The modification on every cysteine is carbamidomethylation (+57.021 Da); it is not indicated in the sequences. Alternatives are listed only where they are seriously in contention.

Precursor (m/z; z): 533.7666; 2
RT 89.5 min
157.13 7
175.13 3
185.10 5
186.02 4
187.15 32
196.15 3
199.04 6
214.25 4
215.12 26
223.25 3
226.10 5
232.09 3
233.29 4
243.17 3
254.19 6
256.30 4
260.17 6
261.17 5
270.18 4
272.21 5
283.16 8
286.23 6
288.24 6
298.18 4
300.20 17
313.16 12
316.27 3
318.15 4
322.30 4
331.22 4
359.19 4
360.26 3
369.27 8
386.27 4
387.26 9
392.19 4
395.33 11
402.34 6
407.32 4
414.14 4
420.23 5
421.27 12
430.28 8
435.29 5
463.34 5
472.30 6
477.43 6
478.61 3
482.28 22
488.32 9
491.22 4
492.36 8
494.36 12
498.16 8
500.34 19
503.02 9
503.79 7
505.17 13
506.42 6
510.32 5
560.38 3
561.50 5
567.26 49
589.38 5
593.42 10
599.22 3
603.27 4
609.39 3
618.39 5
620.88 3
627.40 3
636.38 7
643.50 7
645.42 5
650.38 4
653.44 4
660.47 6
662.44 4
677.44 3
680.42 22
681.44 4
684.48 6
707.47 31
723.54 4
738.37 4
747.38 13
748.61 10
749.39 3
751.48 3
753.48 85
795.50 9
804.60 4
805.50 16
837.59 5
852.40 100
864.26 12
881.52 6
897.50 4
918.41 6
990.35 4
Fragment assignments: 175.13 is y1 +R; 395.33 is y3 +YG; 510.32 is y4 +D; 567.26 is y5 +G; 680.42 is y6 +L; 795.50 is y7 +D; 852.40 is y8 +G; 272.21 is b3 +TLG; 387.26 is b4 +D; 500.34 is b5 +L; 157.13 is y1-H2O; 662.44 is y6-H2O; 254.19 is b3-H2O; 369.27 is b4-H2O; 482.28 is b5-H2O; 187.15 is a2; 215.12 is b2 or y2-NH3; 681.44 is y6 M+1
Best match: TLGDLGDYGR [99%]
Chemical formula: C45H71N13O17 | Precursor mass error: +9.0 ppm | Explained intensity: 37% | Backbone bonds with an ion: 7 of 9 | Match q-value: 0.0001 | Source protein: Mitochondrial intermediate peptidase, putative (CGC20_27700, A0A3Q8IKU0) | Position in protein: 562-571 | Neutral mass: 1065.519 Da | Residues whose order the peaks leave open: T1-L2, Y8-G9

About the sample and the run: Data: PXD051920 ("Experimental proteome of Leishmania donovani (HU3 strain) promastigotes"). Biological source: Leishmania donovani. Recorded for this sample: strain: HU3; material: promastigote cells; time: mid-logarithmic growth phase; medium: RPMI with 10% fetal bovine serum and hemin. Peptides were generated by digestion with trypsin. Data acquired on LTQ Orbitrap Velos. Fragment masses are of low resolution, good to about 0.5 m/z.